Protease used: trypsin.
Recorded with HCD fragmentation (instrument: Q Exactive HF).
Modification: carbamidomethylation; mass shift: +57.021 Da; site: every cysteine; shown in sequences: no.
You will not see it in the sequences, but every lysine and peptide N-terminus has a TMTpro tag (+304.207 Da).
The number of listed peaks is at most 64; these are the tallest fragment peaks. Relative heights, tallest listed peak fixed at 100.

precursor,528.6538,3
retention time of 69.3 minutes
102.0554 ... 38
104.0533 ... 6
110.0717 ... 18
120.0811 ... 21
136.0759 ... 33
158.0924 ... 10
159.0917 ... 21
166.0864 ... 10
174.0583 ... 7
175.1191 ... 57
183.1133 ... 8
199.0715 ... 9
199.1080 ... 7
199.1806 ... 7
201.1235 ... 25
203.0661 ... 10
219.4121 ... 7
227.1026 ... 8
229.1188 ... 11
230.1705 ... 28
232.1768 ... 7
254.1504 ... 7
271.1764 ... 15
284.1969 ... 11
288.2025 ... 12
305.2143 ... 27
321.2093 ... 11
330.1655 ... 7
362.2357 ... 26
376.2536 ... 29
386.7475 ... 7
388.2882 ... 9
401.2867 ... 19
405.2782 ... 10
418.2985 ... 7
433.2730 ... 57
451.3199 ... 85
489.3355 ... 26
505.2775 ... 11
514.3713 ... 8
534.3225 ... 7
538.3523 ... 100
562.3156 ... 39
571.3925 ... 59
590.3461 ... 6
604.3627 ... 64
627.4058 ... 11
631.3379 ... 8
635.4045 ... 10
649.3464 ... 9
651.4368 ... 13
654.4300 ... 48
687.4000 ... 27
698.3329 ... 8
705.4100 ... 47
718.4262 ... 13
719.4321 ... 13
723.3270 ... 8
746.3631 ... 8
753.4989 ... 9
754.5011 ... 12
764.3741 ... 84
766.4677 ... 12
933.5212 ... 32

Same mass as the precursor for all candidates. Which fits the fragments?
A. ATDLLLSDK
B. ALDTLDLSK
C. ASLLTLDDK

Answer B: ALDTLDLSK. Match counts for b and y ions: 4 for A, 9 for B and 2 for C.

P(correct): 99%
Annotated peaks:
ion	m/z
cleaved tag	305.2143
int. LDT	330.1655
b1	376.2536
y1	451.3199
b2	489.3355
y2	538.3523
b3	604.3627
y3	651.4368
b4-H2O	687.4000
b4	705.4100
y4	766.4677
b6	933.5212
Likely interfering peptide: GAESDVM(ox)GLLLR, 3+, precursor 527.63. Ions: y1 175.1191, y2 288.2025, y3 401.2867, b2 433.2730, y4 514.3713, b3 562.3156, y5 571.3925, b4 649.3464, y6 718.4262, b5 764.3741